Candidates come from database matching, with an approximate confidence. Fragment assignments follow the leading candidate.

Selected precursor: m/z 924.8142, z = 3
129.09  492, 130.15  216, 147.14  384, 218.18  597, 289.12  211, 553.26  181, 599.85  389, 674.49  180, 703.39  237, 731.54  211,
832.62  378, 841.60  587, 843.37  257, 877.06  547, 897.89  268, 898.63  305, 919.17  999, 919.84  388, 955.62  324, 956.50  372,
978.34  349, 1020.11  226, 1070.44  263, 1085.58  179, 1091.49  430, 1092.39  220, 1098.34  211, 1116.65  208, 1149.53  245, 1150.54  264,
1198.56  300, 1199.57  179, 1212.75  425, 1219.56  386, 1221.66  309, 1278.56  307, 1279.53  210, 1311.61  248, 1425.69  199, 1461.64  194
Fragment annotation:
| m/z | ion |
|---|---|
| 147.14 | y1 +K |
| 218.18 | y2 +A |
| 978.34 | y9 |
| 1091.49 | y10 +I |
| 1219.56 | y11 +Q |
| 674.49 | y12^2+ +K |
| 1461.64 | y13 +N |
| 731.54 | y13^2+ |
| 843.37 | b7 |
| 956.50 | b8 +L |
| 1070.44 | b9 +N |
| 1198.56 | b10 +Q |
| 599.85 | b10^2+ |
| 1311.61 | b11 +L |
| 1425.69 | b12 +N |
| 841.60 | b14^2+ +KQ |
| 897.89 | b15^2+ +I |
| 955.62 | b16^2+ +D |
| 1020.11 | b17^2+ +E |
| 1085.58 | b18^2+ +M |
| 1221.66 | b21^2+ +NAS |
| 1278.56 | b22^2+ +I |
| 129.09 | y1-H2O |
| 832.62 | b14-H2O^2+ |
| 1212.75 | b21-H2O^2+ |
| 1092.39 | y10 iso1 |
| 1199.57 | b10 iso1 |
First choice: LRETQNTLNQLNKQIDEMNASIAK (0.99)
Mods: none | Bond coverage: 15 of 23 | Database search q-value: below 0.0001 | Precursor neutral mass: 2771.421 Da

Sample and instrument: Digestion of the proteins employed trypsin. Spectra from Orbitrap Fusion, fragmentation method HCD. Fragments were measured at unit resolution, so match them within 0.5 m/z.